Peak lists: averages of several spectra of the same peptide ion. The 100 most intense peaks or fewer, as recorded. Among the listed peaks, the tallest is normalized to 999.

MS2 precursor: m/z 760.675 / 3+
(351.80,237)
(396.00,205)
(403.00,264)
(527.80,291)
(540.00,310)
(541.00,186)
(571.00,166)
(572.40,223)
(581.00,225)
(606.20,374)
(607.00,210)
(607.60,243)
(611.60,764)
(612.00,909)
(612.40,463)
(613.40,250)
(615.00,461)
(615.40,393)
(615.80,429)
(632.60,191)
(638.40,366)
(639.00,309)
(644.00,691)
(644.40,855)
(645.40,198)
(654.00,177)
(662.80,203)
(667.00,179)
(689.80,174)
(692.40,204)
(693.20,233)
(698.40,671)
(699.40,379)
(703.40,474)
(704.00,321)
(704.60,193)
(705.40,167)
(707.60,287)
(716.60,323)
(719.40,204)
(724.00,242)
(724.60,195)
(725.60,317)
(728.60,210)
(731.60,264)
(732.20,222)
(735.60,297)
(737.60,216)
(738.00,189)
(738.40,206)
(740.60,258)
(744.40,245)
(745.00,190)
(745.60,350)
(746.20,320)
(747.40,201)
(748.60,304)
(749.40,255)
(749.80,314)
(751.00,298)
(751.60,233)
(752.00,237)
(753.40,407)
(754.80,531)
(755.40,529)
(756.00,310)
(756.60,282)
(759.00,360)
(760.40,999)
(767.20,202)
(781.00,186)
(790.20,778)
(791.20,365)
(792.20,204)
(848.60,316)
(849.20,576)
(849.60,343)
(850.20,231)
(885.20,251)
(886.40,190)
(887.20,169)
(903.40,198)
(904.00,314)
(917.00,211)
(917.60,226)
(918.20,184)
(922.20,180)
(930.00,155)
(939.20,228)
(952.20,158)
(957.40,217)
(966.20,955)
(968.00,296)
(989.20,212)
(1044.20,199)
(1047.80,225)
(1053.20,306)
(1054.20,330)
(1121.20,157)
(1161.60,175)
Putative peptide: GEYPHWDAYSGNLSYHVER (confidence 0.99)
PTMs: none
Chemical formula: C103H138N28O32
Cleavages seen: 12 of 18
Order taken from the database: G1-E2, W6-D7, S10-G11, Y15-V17, E18-R19
Fragment assignments:
* 632.60 = b11++
* 662.80 = y11++
* 698.40 = y12++
* 703.40 = y5
* 746.20 = b13++
* 754.80 = parent-H2O+++
* 790.20 = y6
* 791.20 = y6 13C
* 849.20 = y14++
* 903.40 = y7
* 917.60 = y15++
* 966.20 = y16++
* 989.20 = b17++
* 1047.80 = y17++
* 1161.60 = y10

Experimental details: Species of origin: Danio rerio. Dissociation method: CID. Fragments were measured at unit resolution, so match them within 0.5 m/z.